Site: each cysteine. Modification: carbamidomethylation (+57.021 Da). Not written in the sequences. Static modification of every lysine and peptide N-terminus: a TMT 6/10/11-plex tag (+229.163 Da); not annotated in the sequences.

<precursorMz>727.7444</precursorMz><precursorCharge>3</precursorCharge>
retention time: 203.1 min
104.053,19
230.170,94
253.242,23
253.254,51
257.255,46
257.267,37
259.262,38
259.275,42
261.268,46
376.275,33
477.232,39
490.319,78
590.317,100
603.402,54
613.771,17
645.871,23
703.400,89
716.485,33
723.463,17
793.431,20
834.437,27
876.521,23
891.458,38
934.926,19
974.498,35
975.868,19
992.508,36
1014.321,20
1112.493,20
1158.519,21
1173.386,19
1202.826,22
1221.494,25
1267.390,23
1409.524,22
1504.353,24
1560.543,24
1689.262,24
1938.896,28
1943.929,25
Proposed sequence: CSILMGTILSCIINK 0.99
Modified residues: only the fixed ones
Theoretical neutral mass: 2180.2137 Da
Error: -1.1 ppm
Matched intensity: 50%
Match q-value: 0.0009
Organism: Mytilus galloprovincialis
Order taken from the database: C1-S2, I8-S10
Matched peaks: 376.28: y(1), 490.32: y(2), 603.40: y(3), 716.49: y(4), 876.52: y(5), 477.23: b(2), 590.32: b(3), 703.40: b(4), 834.44: b(5), 891.46: b(6), 992.51: b(7), 974.50: b(7)-H2O, 104.05: imm. M, 230.17: whole tag

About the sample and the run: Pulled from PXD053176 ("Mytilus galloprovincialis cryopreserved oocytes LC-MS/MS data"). The sample was sourced from Mytilus galloprovincialis. The digestion used trypsin. Run on LTQ Orbitrap Elite.